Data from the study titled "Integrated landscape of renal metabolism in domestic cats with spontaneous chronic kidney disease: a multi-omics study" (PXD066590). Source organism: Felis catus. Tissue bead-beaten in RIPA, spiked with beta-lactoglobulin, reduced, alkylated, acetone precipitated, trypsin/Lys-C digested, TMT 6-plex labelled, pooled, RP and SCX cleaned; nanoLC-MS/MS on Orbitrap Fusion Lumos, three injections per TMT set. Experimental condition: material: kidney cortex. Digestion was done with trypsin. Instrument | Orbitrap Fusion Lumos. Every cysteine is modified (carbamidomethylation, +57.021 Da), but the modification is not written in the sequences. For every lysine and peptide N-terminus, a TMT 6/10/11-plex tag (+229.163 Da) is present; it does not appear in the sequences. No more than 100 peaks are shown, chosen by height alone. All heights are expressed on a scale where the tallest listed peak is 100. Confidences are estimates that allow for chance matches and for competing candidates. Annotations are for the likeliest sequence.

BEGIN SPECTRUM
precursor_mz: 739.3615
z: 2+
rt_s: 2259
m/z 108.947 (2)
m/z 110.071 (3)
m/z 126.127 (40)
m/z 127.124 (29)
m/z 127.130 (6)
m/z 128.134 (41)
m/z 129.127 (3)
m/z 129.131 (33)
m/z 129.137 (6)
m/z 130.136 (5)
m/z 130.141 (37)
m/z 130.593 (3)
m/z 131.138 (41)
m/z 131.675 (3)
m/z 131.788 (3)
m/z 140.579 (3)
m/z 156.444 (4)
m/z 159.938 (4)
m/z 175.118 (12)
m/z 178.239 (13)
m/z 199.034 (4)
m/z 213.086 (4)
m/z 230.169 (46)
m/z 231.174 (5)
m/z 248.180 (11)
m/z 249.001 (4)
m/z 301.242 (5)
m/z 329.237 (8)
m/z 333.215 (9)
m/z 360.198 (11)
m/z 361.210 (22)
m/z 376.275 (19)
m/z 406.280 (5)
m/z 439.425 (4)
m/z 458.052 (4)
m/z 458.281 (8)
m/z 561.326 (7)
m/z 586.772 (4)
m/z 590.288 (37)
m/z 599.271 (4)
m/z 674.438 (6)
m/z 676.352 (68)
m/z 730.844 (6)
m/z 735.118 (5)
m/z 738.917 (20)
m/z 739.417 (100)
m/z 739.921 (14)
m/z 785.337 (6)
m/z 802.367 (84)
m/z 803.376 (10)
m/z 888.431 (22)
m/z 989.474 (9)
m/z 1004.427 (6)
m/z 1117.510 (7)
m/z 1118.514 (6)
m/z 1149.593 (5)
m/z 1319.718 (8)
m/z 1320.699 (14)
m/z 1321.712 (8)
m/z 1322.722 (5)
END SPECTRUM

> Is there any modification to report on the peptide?
No, nothing to report.

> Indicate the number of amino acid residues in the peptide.
Number of residues: 11.

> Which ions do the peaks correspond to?
175.118  y1 +R
360.198  y3 +AN
590.288  y5 +TE
802.367  y7 +PD
1004.427  y9 +SD
1117.510  y10 +L
361.210  b1 +M
561.326  b3 +LS
676.352  b4 +D
888.431  b6 +PD
989.474  b7 +T
785.337  y7-NH3
333.215  a1
730.844  precursor-NH3 2+
213.086  DP internal
230.169  whole tag
126.127  tag reporter
127.124  tag reporter
127.130  tag reporter
128.134  tag reporter
129.127  tag reporter
129.131  tag reporter
129.137  tag reporter
130.136  tag reporter
130.141  tag reporter
131.138  tag reporter
231.174  whole tag isotope
803.376  y7 isotope
1118.514  y10 isotope

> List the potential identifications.
MLSDPDTEANR, 99%